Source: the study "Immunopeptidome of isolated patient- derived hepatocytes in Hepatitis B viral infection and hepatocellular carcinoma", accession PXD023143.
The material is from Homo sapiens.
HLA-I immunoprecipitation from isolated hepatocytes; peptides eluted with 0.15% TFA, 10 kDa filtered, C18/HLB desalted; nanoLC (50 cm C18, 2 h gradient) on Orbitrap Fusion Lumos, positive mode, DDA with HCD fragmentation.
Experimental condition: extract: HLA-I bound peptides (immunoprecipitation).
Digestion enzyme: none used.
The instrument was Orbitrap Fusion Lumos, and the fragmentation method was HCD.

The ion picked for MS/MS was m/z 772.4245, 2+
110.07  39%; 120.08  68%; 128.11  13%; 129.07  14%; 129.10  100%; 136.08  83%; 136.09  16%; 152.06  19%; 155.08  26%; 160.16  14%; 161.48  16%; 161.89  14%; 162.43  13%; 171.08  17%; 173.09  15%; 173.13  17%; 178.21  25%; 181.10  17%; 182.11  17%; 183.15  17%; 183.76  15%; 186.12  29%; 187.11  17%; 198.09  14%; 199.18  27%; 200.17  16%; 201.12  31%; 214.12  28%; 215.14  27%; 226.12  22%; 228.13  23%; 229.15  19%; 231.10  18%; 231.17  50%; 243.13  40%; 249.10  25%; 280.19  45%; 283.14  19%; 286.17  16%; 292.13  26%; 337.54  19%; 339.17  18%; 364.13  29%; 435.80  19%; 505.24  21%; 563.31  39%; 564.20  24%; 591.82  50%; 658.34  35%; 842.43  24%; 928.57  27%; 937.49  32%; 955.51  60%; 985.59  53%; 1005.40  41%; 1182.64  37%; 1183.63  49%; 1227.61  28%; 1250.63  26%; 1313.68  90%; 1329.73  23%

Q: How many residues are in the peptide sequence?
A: Residues: 15.

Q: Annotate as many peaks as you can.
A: 231.17 is y2 +IV | 243.13 is b2 +LE | 658.34 is b6 | 842.43 is b8 +PS | 955.51 is b9 +I | 563.31 is b11 2+ +LG | 1182.64 is b12 +G | 591.82 is b12 2+ | 1313.68 is b13 +M | 937.49 is b9-H2O | 215.14 is a2 | 286.17 is a3 | 228.13 is internal LGG | 1183.63 is b12 iso1

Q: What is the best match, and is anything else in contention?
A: LEAKTDPSILGGMIV (0.99)

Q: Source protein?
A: ATP synthase peripheral stalk subunit OSCP, mitochondrial (ATP5PO, P48047), residues 173 to 187.

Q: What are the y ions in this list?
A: y2.